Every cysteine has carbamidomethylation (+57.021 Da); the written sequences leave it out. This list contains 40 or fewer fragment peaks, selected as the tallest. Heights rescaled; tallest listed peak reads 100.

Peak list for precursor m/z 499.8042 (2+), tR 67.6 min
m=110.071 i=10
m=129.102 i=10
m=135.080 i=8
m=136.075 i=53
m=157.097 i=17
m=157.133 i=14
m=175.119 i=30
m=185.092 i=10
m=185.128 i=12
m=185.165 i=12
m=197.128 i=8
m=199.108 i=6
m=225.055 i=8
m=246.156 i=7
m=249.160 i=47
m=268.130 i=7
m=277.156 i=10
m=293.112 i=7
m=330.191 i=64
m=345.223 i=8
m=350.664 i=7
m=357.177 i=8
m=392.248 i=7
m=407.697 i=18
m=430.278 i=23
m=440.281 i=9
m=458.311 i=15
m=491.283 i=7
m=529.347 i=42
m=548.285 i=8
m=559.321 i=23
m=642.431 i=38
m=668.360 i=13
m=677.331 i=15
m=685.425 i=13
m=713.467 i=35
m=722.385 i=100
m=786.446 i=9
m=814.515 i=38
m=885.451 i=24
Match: SPTALAIAVR
ID confidence: 99%
Modifications: none | Elemental formula: C44H79N13O13 | Theoretical neutral mass: 997.5920 Da | Precursor error: +1.8 ppm | Intensity explained: 31% | Bonds covered: 7 of 9 | From protein: STAS domain-containing protein (Rv0941c, P71568) | Measured neutral mass: 997.594 Da
Fragment ions:
m=110.071 i=10 = ?
m=129.102 i=10 = ?
m=135.080 i=8 = ?
m=136.075 i=53 = ?
m=157.097 i=17 = a2
m=157.133 i=14 = ?
m=175.119 i=30 = y1
m=185.092 i=10 = b2
m=185.128 i=12 = ?
m=185.165 i=12 = ?
m=197.128 i=8 = ?
m=199.108 i=6 = ?
m=225.055 i=8 = ?
m=246.156 i=7 = ?
m=249.160 i=47 = ?
m=268.130 i=7 = b3-H2O
m=277.156 i=10 = ?
m=293.112 i=7 = ?
m=330.191 i=64 = ?
m=345.223 i=8 = y3
m=350.664 i=7 = ?
m=357.177 i=8 = b4
m=392.248 i=7 = ?
m=407.697 i=18 = ?
m=430.278 i=23 = ?
m=440.281 i=9 = ?
m=458.311 i=15 = y4
m=491.283 i=7 = ?
m=529.347 i=42 = y5
m=548.285 i=8 = ?
m=559.321 i=23 = ?
m=642.431 i=38 = y6
m=668.360 i=13 = ?
m=677.331 i=15 = ?
m=685.425 i=13 = ?
m=713.467 i=35 = y7
m=722.385 i=100 = ?
m=786.446 i=9 = ?
m=814.515 i=38 = y8
m=885.451 i=24 = ?
Probably mixed in: LYYELAAR (2+), giving y2 = 246.156, b2 = 277.156, y4 = 430.278, y5 = 559.321, y6 = 722.385, y7 = 885.451

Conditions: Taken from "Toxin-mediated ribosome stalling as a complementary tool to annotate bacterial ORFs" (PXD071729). The origin of the sample is Mycobacterium tuberculosis H37Rv. Digestion was done with trypsin. The measurements were made on Orbitrap Eclipse.